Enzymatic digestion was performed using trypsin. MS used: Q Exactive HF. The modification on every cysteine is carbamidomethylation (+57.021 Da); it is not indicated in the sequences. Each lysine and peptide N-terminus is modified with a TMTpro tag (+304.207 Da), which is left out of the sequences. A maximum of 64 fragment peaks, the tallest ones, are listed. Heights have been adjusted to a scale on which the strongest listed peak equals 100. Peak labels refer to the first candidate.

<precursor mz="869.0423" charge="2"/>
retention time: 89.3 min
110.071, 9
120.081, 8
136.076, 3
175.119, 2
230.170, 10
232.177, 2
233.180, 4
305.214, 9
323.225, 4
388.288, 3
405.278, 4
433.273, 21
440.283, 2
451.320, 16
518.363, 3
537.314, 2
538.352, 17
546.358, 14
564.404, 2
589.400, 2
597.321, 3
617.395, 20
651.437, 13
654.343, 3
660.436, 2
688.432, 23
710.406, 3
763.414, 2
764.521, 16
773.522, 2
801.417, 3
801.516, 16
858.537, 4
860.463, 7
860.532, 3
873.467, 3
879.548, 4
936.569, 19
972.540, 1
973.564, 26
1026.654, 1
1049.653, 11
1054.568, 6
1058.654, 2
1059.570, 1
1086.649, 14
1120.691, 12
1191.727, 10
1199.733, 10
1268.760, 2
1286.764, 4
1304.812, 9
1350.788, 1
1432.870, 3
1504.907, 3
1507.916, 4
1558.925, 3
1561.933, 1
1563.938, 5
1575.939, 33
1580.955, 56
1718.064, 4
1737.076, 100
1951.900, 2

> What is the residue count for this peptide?
Residue count: 11.

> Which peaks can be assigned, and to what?
| m/z | ion |
|---|---|
| 451.320 | y1 |
| 538.352 | y2 |
| 651.437 | y3 |
| 764.521 | y4 |
| 879.548 | y5 |
| 936.569 | y6 |
| 1049.653 | y7 |
| 1120.691 | y8 |
| 1191.727 | y9 |
| 1304.812 | y10 |
| 433.273 | b1 |
| 546.358 | b2 |
| 617.395 | b3 |
| 688.432 | b4 |
| 801.516 | b5 |
| 858.537 | b6 |
| 973.564 | b7 |
| 1086.649 | b8 |
| 1199.733 | b9 |
| 1286.764 | b10 |
| 1268.760 | b10-H2O |
| 405.278 | a1 |
| 518.363 | a2 |
| 589.400 | a3 |
| 660.436 | a4 |
| 773.522 | a5 |
| 1058.654 | a8 |
| 860.532 | precursor-NH3++ |
| 1737.076 | precursor |
| 305.214 | intact tag |

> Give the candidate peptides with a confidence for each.
QLAALGDILSK, probability 99%
Probable second peptide in the scan: YEIYVSILK (2+, m/z 868.53): y2 564.404, b2 597.321, b3 710.406, b4 873.467, b5 972.540, y6 1026.654, b6 1059.570